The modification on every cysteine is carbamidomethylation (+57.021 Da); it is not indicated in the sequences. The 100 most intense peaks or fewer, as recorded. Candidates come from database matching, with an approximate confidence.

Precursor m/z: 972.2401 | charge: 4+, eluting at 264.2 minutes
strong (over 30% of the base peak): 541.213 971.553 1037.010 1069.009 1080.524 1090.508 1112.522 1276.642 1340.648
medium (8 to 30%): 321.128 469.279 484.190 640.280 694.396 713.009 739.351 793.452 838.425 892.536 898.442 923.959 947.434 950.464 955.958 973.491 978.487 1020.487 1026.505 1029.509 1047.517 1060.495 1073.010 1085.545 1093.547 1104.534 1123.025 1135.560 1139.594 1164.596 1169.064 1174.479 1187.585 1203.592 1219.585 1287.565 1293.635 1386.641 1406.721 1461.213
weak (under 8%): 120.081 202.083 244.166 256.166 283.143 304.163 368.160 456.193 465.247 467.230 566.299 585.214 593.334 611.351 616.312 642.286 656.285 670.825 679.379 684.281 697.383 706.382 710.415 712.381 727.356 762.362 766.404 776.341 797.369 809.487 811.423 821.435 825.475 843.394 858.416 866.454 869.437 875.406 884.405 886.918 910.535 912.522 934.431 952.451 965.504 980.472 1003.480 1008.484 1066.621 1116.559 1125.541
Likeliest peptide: [+42.0106]-MFYGVVVKPGQTVTLSPEDGGEVLHLSQVCM[+15.9949]PQPK, near certain, 99%
PTMs: acetylation on the N-terminus and oxidation on M31
Bond coverage: 22 of 34
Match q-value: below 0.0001
Precursor neutral mass: 3884.931 Da
Peaks accounted for: y2 244.166, y4 469.279, y5 616.312, y6 776.341, y7 875.406, y8 1003.480, y9 1090.508, y10 1203.592, y11 1340.648, y11^2 670.825, y16^2 898.442, y17^2 955.958, y18^2 1020.487, y19^2 1069.009, y19^3 713.009, y20^2 1112.522, y21^2 1169.064, y22^2 1219.585, b2 321.128, b3 484.190, b4 541.213, b5 640.280, b6 739.351, b7 838.425, y9-CH4SO 1026.505, y10-CH4SO 1139.594, y11-CH4SO 1276.642, y17-CH4SO^2 923.959, y17-NH3^2 947.434, y19-NH3^2 1060.495, y20-CH4SO^2 1080.524, y22-CH4SO^2 1187.585, b14-H2O^2 766.404, b16-H2O^2 866.454, b19-H2O^2 1037.010, a3 456.193, internal GVV 256.166, internal PGQ 283.143, internal FYG 368.160, internal FYGV 467.230, internal PEDGGE 585.214, imm(F) 120.081

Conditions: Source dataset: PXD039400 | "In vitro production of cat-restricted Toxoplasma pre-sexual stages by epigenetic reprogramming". Species in the dataset: Homo sapiens and Toxoplasma gondii RH. The sample: strain: RH AP2XII-1 mAID / AP2XI-2 mAID; material: infected human foreskin fibroblast cells; genotype: AP2XII-1 and AP2XI-2 conditional double knockdown (auxin-inducible degron); treatment: indole-3-acetic acid (AP2 depletion); time: 48 h; medium: DMEM with 10% fetal bovine serum. Digestion enzyme: trypsin. Run on Q Exactive HF.